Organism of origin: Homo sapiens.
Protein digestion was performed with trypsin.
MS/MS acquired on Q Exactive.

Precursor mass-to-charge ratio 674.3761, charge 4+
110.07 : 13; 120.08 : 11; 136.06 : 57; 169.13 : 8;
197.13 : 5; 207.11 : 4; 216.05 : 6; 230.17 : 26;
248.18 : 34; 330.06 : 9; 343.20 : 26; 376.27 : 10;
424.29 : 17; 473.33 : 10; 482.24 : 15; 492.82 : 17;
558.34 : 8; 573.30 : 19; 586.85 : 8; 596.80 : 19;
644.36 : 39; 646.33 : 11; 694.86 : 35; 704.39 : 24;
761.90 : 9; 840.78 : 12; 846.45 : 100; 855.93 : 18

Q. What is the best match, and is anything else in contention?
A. (+229.16)-DLDK(+229.16)ELDEYMHGGK(+229.16)K(+229.16) (prob. 0.99)

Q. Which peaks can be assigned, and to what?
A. y1 (376.27); y4 2+ (424.29); y5 2+ (492.82); y6 2+ (558.34); y8 2+ (704.39); y9 2+ (761.90); b3 (573.30); b6 2+ (586.85); b7 2+ (644.36); b10 2+ (855.93); imm(H) (110.07); cleaved tag (230.17)

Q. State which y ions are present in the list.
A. y1, y4, y5, y6, y8 and y9.

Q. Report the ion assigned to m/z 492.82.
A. The peak at m/z 492.82 belongs to y5 2+, i.e. the last 5 residues (HGGKK), charge 2+.

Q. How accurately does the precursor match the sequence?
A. The calculated m/z is 674.3790, so the error is -4.3 ppm.

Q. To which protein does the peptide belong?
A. Phosphorylated adapter RNA export protein (PHAX, Q9H814), residues 170 to 184.